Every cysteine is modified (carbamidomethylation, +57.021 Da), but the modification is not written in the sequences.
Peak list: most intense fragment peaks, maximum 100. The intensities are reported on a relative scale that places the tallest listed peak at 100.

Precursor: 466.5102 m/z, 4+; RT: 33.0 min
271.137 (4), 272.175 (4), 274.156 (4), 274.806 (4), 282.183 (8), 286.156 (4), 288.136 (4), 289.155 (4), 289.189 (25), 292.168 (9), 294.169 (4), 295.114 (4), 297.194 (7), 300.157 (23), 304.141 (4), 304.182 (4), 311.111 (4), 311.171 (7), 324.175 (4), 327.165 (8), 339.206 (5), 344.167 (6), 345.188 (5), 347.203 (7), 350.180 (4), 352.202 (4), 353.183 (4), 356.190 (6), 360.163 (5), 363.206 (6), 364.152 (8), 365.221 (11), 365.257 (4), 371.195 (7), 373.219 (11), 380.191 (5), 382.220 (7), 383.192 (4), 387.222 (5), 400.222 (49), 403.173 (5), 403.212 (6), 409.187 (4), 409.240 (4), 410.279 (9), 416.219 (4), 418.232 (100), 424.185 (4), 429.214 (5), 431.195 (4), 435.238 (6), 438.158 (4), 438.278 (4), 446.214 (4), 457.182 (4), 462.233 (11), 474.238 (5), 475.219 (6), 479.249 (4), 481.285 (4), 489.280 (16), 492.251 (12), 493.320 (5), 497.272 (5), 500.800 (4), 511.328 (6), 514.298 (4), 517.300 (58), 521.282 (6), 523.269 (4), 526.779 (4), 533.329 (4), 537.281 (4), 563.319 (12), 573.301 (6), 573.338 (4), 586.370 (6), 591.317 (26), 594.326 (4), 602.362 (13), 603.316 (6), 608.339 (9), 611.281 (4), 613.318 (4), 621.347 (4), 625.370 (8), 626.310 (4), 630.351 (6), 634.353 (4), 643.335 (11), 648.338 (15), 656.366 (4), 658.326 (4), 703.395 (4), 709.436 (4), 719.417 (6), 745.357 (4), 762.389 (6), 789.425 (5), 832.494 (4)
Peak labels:
- y3, 289.189
- y4, 418.232
- y5, 517.300
- y6, 648.338
- y7, 762.389
- b2, 292.168
- b3, 363.206
- b4, 492.251
- b5, 591.317
- b6, 719.417
- b9(2+), 500.800
- b11(2+), 608.339
- y4-H2O, 400.222
- y7-NH3, 745.357
- b2-H2O, 274.156
- b4-H2O, 474.238
- b4-NH3, 475.219
- b5-H2O, 573.301
- a5, 563.319
- internal-PAL, 282.183
- internal-KPA, 297.194
- internal-AEV, 300.157
- internal-MVE, 360.163
- internal-YAE, 364.152
- internal-VEAA, 371.195
- internal-KPAL, 410.279
Peptide: KYAEVKPALTNMVEAAK
Confidence in the match: confident, 99%
Not ruled out: none found
Modifications: none
Theoretical neutral mass: 1861.9972 Da
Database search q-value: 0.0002
Measured neutral mass: 1862.012 Da

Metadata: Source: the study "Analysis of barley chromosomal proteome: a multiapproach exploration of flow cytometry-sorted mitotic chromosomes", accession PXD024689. In terms of species, the sample is from Hordeum vulgare. Sample details: strain: Morex. Proteolytic enzyme: trypsin. Note that the instrument was maXis.